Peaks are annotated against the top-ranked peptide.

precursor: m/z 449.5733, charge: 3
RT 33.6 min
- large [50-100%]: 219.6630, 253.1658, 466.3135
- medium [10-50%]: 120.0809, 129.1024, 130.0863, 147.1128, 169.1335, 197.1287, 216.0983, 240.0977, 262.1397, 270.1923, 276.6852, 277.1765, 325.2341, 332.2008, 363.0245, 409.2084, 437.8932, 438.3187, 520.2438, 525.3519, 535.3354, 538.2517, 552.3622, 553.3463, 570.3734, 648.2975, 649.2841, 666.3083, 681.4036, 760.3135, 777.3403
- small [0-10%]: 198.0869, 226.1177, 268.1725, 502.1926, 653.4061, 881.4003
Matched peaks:
147.11 → y1 +K
262.14 → y2 +D
409.21 → y3 +F
538.25 → y4 +E
666.31 → y5 +Q
881.40 → y7 +SQ
270.19 → b2 +LR
466.31 → b4 +PV
553.35 → b5 +S
277.18 → b5(2+)
681.40 → b6 +Q
129.10 → y1-18
130.09 → y1-17
520.24 → y4-18
648.30 → y5-18
649.28 → y5-17
777.34 → y6-17
253.17 → b2-17
535.34 → b5-18
268.17 → b5-18(2+)
332.20 → b6-18(2+)
438.32 → a4
525.35 → a5
653.41 → a6
169.13 → internal PV-28
197.13 → internal PV
198.09 → internal SQ-18
216.10 → internal SQ
120.08 → Imm-F
Likeliest peptide: LRPVSQQEFDK
How sure: 0.99
Formula: C59H95N17O19; Intensity explained: 80%; Backbone bonds with an ion: 8 of 10; Protein match: G-patch domain and KOW motifs-containing protein (GPKOW, Q92917); Neutral mass: 1345.698 Da

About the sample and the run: The sample analysed here came from Homo sapiens. The technique used to fragment the peptides was HCD.